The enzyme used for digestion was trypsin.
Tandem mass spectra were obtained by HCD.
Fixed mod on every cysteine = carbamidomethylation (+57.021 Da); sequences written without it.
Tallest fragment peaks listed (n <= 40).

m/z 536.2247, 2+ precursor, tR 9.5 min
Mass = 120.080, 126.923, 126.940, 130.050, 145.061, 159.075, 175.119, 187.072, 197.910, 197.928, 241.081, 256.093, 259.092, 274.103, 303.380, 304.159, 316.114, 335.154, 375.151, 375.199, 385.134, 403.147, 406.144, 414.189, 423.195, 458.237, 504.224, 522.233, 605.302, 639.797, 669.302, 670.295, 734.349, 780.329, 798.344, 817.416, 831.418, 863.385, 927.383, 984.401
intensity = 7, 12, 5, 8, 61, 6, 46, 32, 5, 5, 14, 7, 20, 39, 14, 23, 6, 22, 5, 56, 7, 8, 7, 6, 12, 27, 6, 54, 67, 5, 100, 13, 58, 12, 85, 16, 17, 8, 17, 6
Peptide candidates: {"SGEEFM(ox)AER": 0.99}
Molecular formula: C43H66N12O18S | Explained intensity: 86% | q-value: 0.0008
Peaks accounted for:
175.119 → y1
304.159 → y2
375.199 → y3
522.233 → y4
669.302 → y5
335.154 → y5^2
798.344 → y6
927.383 → y7
984.401 → y8
145.061 → b2
274.103 → b3
403.147 → b4
458.237 → y4-CH4SO
504.224 → y4-H2O
605.302 → y5-CH4SO
734.349 → y6-CH4SO
780.329 → y6-H2O
863.385 → y7-CH4SO
256.093 → b3-H2O
385.134 → b4-H2O
375.151 → a4
159.075 → int GE-CO
187.072 → int GE
241.081 → int EE-H2O
259.092 → int EE
316.114 → int GEE
120.080 → immonium F